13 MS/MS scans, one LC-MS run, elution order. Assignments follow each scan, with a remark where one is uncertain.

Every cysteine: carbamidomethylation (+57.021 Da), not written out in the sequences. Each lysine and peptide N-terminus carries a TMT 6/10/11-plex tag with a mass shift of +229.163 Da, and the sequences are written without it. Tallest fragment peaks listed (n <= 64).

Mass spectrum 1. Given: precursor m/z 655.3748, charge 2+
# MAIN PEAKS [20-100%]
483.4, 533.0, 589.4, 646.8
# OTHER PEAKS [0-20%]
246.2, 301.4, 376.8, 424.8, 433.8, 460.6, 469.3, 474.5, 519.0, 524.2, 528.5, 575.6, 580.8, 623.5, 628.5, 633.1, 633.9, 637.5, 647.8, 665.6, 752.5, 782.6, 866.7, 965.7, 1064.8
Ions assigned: [(301.4, "b1"), (433.8, "b6++"), (483.4, "b7++"), (528.5, "b3"), (533.0, "b8++"), (589.4, "b9++"), (628.5, "y6-NH3"), (646.8, "p-H2O++"), (665.6, "b4"), (752.5, "b5"), (866.7, "b6"), (965.7, "b7"), (1064.8, "b8")]
Sequence: AVQHSNVVIN, near certain
Calculated mass: 1308.7353 Da
Precursor error: -0.2 ppm

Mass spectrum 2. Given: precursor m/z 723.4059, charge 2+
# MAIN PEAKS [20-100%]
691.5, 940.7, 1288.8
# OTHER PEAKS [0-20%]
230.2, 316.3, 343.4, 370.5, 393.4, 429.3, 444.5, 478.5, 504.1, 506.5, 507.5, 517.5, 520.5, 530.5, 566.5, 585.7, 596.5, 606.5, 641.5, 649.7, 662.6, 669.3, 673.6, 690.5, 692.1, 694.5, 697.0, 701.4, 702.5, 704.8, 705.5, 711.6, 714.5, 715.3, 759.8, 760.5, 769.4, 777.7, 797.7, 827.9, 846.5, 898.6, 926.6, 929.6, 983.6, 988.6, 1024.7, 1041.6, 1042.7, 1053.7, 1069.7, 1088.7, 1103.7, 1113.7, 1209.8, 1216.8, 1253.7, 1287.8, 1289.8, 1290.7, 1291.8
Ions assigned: [(393.4, "b1"), (478.5, "a2"), (506.5, "b2"), (507.5, "b2 13C"), (520.5, "y3"), (641.5, "a3"), (714.5, "p-H2O++"), (760.5, "y5-NH3"), (777.7, "y5"), (797.7, "b4"), (926.6, "b5"), (940.7, "y6"), (983.6, "b6"), (1042.7, "a7"), (1053.7, "y7")]
Sequence: YIYQEGSK, near certain
Calculated mass: 1444.7968 Da
Precursor error: +0.3 ppm

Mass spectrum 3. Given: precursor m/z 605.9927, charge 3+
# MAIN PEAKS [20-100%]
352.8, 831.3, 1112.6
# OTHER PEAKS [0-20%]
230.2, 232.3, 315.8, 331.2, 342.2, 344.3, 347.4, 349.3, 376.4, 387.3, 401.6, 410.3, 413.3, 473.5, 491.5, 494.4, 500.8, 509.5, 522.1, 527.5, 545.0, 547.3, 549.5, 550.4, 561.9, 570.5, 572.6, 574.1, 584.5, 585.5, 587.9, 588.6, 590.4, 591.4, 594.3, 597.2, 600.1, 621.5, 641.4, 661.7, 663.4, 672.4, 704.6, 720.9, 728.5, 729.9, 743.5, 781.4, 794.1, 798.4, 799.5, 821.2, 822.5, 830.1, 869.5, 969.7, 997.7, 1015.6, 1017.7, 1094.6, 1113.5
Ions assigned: [(331.2, "b1"), (352.8, "y4++"), (376.4, "y1"), (410.3, "y5++"), (491.5, "y2"), (494.4, "b2"), (509.5, "y7++"), (545.0, "y8++"), (588.6, "y9++"), (600.1, "p-H2O+++"), (641.4, "b3"), (663.4, "b10++"), (720.9, "b11++"), (728.5, "b4"), (743.5, "y11++"), (781.4, "b5-H2O"), (799.5, "b5"), (997.7, "b7"), (1017.7, "y7"), (1112.6, "b8"), (1113.5, "b8 13C")]
Sequence: TYFSAPTN(deam)GRDK, near certain
Calculated mass: 1814.9569 Da
Precursor error: -0.3 ppm

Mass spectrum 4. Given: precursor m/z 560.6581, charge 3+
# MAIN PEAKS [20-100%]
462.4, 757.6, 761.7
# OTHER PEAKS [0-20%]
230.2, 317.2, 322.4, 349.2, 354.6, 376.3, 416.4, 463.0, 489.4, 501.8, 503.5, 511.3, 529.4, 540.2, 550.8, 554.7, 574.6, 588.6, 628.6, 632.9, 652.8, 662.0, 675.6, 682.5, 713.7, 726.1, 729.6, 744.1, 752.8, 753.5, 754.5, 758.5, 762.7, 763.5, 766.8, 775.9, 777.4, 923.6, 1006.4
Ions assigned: [(376.3, "y1"), (416.4, "b2"), (462.4, "y6++"), (503.5, "b7++"), (529.4, "b3"), (588.6, "b9++"), (628.6, "b4"), (632.9, "y9++"), (652.8, "b10++"), (675.6, "y4"), (682.5, "y10++"), (757.6, "b5"), (758.5, "b5 13C"), (923.6, "y6")]
Sequence: SVIVEPEGIEK with a sodium ion in place of a proton (+21.982 Da) (unlocalised), very likely

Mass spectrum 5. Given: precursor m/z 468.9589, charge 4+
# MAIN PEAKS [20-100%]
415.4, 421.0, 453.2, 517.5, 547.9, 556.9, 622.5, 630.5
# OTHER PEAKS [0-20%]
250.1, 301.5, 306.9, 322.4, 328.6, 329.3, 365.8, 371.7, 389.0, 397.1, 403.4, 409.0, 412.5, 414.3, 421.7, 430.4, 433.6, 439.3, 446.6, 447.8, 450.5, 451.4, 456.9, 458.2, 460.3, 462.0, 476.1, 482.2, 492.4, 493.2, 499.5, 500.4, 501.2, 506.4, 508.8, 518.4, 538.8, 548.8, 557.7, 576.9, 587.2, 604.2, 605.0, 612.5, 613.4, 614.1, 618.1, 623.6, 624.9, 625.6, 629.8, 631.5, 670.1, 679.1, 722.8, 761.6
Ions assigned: [(322.4, "y2"), (430.4, "b2"), (450.5, "y3"), (451.4, "y3 13C"), (492.4, "y7++"), (499.5, "b3-H2O"), (500.4, "b3-H2O 13C"), (517.5, "b3"), (518.4, "b3 13C"), (547.9, "y8-H2O++"), (556.9, "y8++"), (612.5, "b4-H2O"), (613.4, "y4"), (622.5, "y9++"), (630.5, "b4"), (631.5, "b4 13C"), (679.1, "y10++"), (761.6, "b5")]
Sequence: VTSLMEGCDYQFR plus a calcium ion in place of two protons (+37.947 Da), site not determined, very likely

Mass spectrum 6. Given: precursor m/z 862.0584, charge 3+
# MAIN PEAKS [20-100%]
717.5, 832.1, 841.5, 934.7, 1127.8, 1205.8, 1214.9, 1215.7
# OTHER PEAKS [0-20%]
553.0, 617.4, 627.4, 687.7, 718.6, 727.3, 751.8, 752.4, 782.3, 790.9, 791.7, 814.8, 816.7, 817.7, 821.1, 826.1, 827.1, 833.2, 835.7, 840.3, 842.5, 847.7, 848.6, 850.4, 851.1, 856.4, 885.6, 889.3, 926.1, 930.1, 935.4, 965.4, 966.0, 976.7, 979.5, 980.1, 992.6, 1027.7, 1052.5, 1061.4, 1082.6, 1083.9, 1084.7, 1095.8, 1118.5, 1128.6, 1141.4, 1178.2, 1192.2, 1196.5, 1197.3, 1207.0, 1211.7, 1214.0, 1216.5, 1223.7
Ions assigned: [(687.7, "b10++"), (717.5, "b5"), (718.6, "b5 13C"), (751.8, "b11++"), (840.3, "y6"), (934.7, "y14++"), (976.7, "b7"), (1082.6, "y8"), (1127.8, "y18++"), (1141.4, "b17++"), (1205.8, "b18++")]
Sequence: TSLADVCFVEEQNNVYCER and a sodium ion in place of a proton (+21.982 Da), position not fixed by the fragments, very likely

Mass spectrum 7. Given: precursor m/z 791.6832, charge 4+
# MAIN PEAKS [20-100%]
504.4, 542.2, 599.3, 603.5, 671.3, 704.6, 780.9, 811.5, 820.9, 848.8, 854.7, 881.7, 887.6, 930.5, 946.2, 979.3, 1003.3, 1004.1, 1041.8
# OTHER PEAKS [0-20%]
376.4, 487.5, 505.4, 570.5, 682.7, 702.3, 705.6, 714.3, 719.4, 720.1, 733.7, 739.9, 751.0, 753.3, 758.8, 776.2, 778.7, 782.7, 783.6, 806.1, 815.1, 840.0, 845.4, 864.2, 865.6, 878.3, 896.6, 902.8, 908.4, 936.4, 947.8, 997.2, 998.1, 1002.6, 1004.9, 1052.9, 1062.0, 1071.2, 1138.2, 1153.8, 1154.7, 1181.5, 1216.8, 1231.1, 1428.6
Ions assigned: [(376.4, "y1"), (487.5, "y2-NH3"), (504.4, "y2"), (505.4, "y2 13C"), (570.5, "b3"), (599.3, "y12+++"), (603.5, "y3"), (671.3, "y10++ or y14+++"), (704.6, "y4"), (714.3, "y15+++"), (719.4, "y11++"), (733.7, "b4"), (811.5, "y17+++"), (864.2, "b10++"), (896.6, "b5"), (908.4, "y19+++"), (946.2, "y20+++"), (947.8, "y7"), (997.2, "y14-H2O++"), (1052.9, "b13++"), (1153.8, "b7"), (1154.7, "b7 13C"), (1181.5, "b16++"), (1231.1, "b17++")]
Sequence: VLQYYQESEKPEELGSVTVQK and a sodium ion in place of a proton (+21.982 Da), position not fixed by the fragments, very likely

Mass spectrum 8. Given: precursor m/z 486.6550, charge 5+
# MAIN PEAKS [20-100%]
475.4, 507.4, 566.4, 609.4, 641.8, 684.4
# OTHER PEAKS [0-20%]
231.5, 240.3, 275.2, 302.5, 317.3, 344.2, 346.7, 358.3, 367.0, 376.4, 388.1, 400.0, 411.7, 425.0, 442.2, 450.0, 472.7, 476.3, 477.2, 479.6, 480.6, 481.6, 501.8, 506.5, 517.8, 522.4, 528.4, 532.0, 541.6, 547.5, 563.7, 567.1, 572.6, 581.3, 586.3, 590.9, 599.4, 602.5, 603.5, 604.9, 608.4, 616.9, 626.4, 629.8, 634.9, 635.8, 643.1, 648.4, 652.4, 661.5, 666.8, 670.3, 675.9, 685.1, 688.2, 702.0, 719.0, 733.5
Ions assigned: nothing assigned
Sequence: no confident match

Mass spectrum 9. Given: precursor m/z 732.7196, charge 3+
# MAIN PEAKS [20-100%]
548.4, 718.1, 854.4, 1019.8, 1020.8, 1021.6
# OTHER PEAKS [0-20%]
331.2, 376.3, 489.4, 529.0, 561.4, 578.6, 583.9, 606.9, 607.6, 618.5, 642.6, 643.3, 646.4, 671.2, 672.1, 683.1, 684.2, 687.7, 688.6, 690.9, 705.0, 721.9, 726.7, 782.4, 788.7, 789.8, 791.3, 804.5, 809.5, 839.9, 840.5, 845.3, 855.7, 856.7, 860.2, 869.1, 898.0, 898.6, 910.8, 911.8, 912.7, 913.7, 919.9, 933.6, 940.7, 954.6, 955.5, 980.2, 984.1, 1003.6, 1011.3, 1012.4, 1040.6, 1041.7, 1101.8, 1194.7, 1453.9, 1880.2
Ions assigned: nothing assigned
Sequence: unidentified

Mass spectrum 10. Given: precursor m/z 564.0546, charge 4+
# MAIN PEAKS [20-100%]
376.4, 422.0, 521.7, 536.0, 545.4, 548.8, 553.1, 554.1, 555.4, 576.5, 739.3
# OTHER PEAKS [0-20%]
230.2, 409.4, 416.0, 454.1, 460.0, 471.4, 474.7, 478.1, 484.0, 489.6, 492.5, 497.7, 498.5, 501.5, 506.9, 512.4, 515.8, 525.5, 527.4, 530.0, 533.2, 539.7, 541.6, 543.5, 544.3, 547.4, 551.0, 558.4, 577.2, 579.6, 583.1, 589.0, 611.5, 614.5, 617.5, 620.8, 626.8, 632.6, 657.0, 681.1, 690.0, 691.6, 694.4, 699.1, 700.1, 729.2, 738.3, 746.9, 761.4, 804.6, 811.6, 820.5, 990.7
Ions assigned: nothing assigned
Sequence: unassigned

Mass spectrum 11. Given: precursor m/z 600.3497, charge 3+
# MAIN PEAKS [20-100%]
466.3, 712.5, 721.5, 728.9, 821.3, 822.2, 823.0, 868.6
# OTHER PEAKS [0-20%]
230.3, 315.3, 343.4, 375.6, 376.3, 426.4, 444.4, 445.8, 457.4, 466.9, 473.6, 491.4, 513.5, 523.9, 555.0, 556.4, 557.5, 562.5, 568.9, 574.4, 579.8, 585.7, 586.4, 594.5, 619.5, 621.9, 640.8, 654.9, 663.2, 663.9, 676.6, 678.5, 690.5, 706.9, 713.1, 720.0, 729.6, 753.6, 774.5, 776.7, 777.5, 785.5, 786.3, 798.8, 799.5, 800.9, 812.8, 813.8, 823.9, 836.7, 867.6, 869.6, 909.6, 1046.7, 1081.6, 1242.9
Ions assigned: nothing assigned
Sequence: no peptide assigned

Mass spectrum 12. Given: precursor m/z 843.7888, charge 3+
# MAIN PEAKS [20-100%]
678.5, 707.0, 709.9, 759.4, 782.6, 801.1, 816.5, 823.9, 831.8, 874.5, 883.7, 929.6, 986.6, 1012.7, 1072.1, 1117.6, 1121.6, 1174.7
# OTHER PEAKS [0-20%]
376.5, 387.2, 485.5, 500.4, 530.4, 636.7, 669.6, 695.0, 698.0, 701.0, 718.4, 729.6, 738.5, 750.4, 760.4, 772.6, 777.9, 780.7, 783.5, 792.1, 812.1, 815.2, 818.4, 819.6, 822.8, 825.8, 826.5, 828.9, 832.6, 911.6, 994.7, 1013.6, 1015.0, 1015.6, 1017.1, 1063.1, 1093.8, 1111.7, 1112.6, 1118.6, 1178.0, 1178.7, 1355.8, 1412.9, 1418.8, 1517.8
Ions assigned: [(387.2, "y3"), (485.5, "b3"), (500.4, "y4"), (636.7, "b11++"), (669.6, "y12-H2O++"), (678.5, "y12++"), (698.0, "y13-H2O++"), (701.0, "b12-H2O++"), (707.0, "y13++"), (709.9, "b12++"), (729.6, "b5"), (759.4, "b13++"), (772.6, "y14++"), (782.6, "y7"), (783.5, "y7 13C"), (792.1, "y15-H2O++"), (801.1, "y15++"), (815.2, "b14-H2O++"), (816.5, "b6"), (823.9, "b14++"), (874.5, "b15++"), (883.7, "y8"), (911.6, "b7-H2O"), (929.6, "b7"), (986.6, "b8"), (994.7, "y9-H2O"), (1012.7, "y9"), (1013.6, "y9 13C"), (1015.6, "b18++"), (1063.1, "b19-H2O++"), (1072.1, "b19++"), (1111.7, "y10"), (1117.6, "b9"), (1118.6, "b9 13C"), (1121.6, "b20++"), (1174.7, "b10"), (1178.0, "b21++"), (1355.8, "y12"), (1412.9, "y13"), (1418.8, "b12"), (1517.8, "b13")]
Sequence: IAAEN(deam)SIGMGPFVETPNALVIR, very likely
Calculated mass: 2528.3512 Da
Precursor error: -2.6 ppm

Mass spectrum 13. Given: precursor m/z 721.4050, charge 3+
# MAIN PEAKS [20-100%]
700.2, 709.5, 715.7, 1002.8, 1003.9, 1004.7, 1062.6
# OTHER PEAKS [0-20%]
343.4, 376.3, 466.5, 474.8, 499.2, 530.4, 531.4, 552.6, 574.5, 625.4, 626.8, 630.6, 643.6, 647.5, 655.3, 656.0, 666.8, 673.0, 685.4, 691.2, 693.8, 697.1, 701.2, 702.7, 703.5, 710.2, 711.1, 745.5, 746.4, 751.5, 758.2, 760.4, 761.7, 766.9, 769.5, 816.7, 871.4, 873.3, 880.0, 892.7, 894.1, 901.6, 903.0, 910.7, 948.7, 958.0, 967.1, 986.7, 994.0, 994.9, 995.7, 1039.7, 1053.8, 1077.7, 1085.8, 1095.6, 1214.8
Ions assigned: nothing assigned
Sequence: unknown

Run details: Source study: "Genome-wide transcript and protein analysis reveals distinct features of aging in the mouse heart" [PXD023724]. The sample originates from Mus musculus. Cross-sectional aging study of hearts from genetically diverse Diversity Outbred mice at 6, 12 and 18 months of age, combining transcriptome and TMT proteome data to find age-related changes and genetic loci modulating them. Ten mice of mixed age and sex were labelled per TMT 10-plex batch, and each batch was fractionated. Whole hearts lysed in SDS buffer, reduced/alkylated, methanol/chloroform precipitated, Lys-C/trypsin digested, TMT 10-plex labelled, basic reversed-phase fractionated into 24 fractions, LC-MS/MS on Orbitrap Fusion. Enzyme: trypsin. Acquisition: CID on Orbitrap Fusion. MS2 resolution: low (0.5 m/z tolerance).